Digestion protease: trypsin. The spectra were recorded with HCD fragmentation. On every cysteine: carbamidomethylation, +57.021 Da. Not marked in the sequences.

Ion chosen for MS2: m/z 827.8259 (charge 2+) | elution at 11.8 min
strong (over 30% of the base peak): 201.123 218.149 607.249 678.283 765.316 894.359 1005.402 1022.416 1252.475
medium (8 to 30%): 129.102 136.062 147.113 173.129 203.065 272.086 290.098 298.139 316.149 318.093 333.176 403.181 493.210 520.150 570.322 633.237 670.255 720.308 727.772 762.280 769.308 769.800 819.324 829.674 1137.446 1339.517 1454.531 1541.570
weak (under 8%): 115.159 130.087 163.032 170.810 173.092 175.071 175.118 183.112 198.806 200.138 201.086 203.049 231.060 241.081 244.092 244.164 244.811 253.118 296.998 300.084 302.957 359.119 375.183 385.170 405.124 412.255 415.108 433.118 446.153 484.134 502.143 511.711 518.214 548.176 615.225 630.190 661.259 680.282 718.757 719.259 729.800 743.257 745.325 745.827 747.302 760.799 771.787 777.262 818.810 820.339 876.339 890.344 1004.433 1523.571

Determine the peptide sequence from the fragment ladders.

From precursor m/z 827.8259 and charge 2+, the neutral mass comes to 1653.637 Da.

y ions, from the C-terminus, starting at water plus a proton (19.018):
y1 147.113: +128.095 = K
y2 218.149: +71.036 = A
y3 333.176: +115.027 = D
y4 493.210: +160.034 = C(+57.02)
y5 607.249: +114.039 = N
y6 678.283: +71.034 = A
y7 765.316: +87.033 = S
y8 894.359: +129.043 = E
y9 1022.416: +128.057 = Q
y10 1137.446: +115.030 = D
y11 1252.475: +115.029 = a gap consistent with D
y12 1339.517: +87.042 = S
y13 1454.531: +115.014 = D
y14 1541.570: +87.039 = S
How far from the last y ion to MH+? 113.07 = L/I

We read the b series from the N-terminus, starting from a proton (1.007):
b2 201.123: +200.116 = a gap, perhaps L/I + S, or T + V
b3 316.149: +115.026 = D
b4 403.181: +87.032 = S
b5 518.214: +115.033 = a gap consistent with D
b6 633.237: +115.023 = D
b8 890.344: +257.107 = a gap, perhaps A + W, or E + Q

These steps get as far as LSDS{115.033}DQESANCDAK, leaving the gaps open. Mass does not tell L from I, so L stands for either.

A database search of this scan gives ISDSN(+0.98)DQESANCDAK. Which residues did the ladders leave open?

N(+0.98) accounts for the 115.033 gap (calc. 115.027).
Total: 1653.642 Da calculated, 1653.637 Da from the precursor.

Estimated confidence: 99%
Fragment assignments: y1-H2O 129.10, y1-NH3 130.09, y1 147.11, a2 173.13, internal-SD-CO 175.07, b2-H2O 183.11, y2-H2O 200.14, b2 201.12, internal-SD 203.07, y2 218.15, internal-N(+0.98)D 231.06, internal-DQ 244.09, internal-SDS-H2O 272.09, internal-SDS 290.10, b3-H2O 298.14, internal-DSN(+0.98)-H2O 300.08, b3 316.15, internal-DSN(+0.98) 318.09, y3 333.18, internal-N(+0.98)DQ 359.12, b4-H2O 385.17, b4 403.18, internal-SDSN(+0.98) 405.12, internal-DSN(+0.98)D 433.12, internal-SN(+0.98)DQ 446.15, y4 493.21, y9(2+) 511.71, b5 518.21, y5 607.25, b6-H2O 615.23, b6 633.24, y6-NH3 661.26, y12(2+) 670.26, y6 678.28, y13-H2O(2+) 718.76, y13-NH3(2+) 719.26, y13(2+) 727.77, y7-H2O 747.30, y14-H2O(2+) 762.28, y7 765.32, prec-H2O(2+) 818.81, prec-NH3(2+) 819.32, y8-H2O 876.34, b8 890.34, y8 894.36, y9-NH3 1005.40, y9 1022.42, y10 1137.45, y11 1252.48, y12 1339.52, y13 1454.53, y14-H2O 1523.57, y14 1541.57